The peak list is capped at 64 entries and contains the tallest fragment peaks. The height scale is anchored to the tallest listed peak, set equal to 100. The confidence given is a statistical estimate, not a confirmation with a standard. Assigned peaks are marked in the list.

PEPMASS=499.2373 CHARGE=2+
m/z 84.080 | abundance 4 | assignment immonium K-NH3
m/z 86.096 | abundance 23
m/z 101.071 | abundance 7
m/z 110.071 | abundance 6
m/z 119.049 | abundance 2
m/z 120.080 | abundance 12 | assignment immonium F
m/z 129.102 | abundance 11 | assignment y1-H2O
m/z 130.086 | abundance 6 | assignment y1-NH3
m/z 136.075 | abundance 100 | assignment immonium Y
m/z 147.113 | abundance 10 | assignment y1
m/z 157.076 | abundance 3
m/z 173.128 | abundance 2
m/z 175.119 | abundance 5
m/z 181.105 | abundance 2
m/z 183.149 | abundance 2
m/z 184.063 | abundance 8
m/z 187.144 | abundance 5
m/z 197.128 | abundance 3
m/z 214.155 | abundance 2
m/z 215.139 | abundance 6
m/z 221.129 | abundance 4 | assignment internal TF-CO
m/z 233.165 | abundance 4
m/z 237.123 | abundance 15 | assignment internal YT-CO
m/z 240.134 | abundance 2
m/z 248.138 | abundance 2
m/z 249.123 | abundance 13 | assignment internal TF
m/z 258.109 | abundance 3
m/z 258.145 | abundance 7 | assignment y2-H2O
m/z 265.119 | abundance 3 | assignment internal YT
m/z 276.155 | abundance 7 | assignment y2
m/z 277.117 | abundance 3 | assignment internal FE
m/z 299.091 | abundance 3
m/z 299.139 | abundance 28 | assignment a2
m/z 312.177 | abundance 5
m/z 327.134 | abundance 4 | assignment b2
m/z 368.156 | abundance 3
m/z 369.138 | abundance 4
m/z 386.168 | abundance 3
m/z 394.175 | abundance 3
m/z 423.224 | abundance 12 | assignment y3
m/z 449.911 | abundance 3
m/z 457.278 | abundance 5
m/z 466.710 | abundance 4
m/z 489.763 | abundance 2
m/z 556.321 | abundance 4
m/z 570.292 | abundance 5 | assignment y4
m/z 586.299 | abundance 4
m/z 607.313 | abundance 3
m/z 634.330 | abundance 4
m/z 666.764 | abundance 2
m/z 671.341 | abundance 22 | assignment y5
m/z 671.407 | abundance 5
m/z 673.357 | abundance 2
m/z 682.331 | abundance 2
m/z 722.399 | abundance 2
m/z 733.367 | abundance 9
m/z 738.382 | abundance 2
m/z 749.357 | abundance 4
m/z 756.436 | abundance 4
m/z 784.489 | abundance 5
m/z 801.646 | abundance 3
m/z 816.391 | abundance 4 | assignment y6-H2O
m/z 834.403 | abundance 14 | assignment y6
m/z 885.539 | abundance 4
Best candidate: YYTFFEK (99%)
Molecular formula: C51H64N8O13
Precursor error: +0.8 ppm
Backbone bonds with an ion: 6 of 6
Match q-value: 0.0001
Another precursor seems to contribute: ITLLTPVNK, 2+, precursor 499.82. Ions: b2 215.139, y4 457.278, y6 671.407, y7 784.489, y8 885.539

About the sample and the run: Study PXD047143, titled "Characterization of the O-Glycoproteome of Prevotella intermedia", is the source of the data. The sample was sourced from Prevotella intermedia ATCC 25611 = DSM 20706. Cells lysed and fractionated; SDS-PAGE into 12 gel segments, in-gel trypsin digestion; Dionex UHPLC with Orbitrap Fusion Lumos, FAIMS, HCD/CID/ETD/EThcD. Sample details: strain: ATCC 25611. Digestion protease: trypsin. Mass spectrometer used: Orbitrap Fusion Lumos.